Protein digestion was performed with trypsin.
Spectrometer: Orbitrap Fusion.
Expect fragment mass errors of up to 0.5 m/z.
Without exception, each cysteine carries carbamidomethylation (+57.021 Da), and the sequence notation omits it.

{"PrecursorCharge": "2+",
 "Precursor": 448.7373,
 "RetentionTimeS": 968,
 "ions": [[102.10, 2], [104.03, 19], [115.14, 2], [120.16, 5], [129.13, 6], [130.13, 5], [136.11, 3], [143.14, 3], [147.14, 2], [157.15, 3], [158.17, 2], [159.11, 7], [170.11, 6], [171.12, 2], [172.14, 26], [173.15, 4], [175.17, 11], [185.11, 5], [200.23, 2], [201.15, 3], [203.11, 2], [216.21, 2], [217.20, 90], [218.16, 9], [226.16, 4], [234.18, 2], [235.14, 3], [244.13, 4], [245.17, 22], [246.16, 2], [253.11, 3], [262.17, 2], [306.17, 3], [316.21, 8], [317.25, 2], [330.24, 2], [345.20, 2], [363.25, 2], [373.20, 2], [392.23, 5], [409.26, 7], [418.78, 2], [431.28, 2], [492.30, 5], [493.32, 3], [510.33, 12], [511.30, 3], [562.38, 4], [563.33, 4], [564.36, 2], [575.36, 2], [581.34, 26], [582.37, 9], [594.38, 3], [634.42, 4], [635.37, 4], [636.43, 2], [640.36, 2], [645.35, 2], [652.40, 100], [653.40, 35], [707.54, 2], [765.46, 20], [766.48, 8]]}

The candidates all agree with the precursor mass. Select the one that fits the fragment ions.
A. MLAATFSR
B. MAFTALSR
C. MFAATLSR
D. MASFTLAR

A, i.e. MLAATFSR.

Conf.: near certain
Labelled peaks: 652.40 y6, 217.20 a2, 653.40 y6 iso1, 581.34 y5, 245.17 b2, 765.46 y7, 510.33 y4, 175.17 y1, 582.37 y5 iso1, 766.48 y7 iso1, 316.21 b3, 409.26 y3, 392.23 y3-17, 492.30 y4-18, 120.16 immonium F, 634.42 y6-18, 563.33 y5-18, 511.30 y4 iso1, 157.15 y1-18, 262.17 y2